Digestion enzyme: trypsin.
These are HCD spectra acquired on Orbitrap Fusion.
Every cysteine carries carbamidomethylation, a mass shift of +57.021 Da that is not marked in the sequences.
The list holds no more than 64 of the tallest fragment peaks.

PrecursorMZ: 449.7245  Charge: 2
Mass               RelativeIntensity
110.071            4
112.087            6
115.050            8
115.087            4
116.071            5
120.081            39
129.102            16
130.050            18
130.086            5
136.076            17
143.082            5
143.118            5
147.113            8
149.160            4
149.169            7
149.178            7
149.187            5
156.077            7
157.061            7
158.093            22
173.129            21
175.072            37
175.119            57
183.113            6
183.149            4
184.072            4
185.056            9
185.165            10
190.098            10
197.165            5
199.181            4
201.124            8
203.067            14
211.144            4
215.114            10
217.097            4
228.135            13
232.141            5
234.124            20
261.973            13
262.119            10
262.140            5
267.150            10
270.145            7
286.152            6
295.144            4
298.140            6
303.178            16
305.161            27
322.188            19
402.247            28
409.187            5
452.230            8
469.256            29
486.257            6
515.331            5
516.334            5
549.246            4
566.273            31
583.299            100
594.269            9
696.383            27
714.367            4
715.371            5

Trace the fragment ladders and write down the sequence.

Taking the precursor at m/z 449.7245 with its charge of 2+, we get a neutral mass of 897.434 Da.

y series, C-terminal end first, starting from the mass of water plus a proton (19.018):
y1 175.119: +156.101 = R
y2 322.188: +147.069 = F
y3 469.256: +147.068 = F
y4 583.299: +114.043 = N
y5 696.383: +113.084 = L/I
Taking the last y ion from MH+ leaves 202.06 = a gap that may be A + M, or D + S (this step gives no order)

What the steps support is [202.06]LNFFR; they leave the rest open. Each L may be isoleucine.

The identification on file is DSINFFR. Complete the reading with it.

DS accounts for the 202.06 gap (calc. 202.059).
Whole peptide: calculated 897.434 Da, measured 897.434.

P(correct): 0.99
What each peak is: 583.299 -> y(4), 175.119 -> y(1), 120.081 -> F immonium, 175.072 -> a(2), 566.273 -> y(4)-NH3, 469.256 -> y(3), 305.161 -> y(2)-NH3, 696.383 -> y(5), 158.093 -> y(1)-NH3, 173.129 -> int SI-CO, 234.124 -> int NF-CO, 322.188 -> y(2), 203.067 -> b(2), 228.135 -> int IN, 262.119 -> int NF, 267.150 -> int FF-CO, 185.056 -> b(2)-H2O, 452.230 -> y(3)-NH3, 201.124 -> int SI, 183.113 -> int SI-H2O, 112.087 -> R-NH3 immonium, 298.140 -> b(3)-H2O, 409.187 -> int NFF, 295.144 -> int FF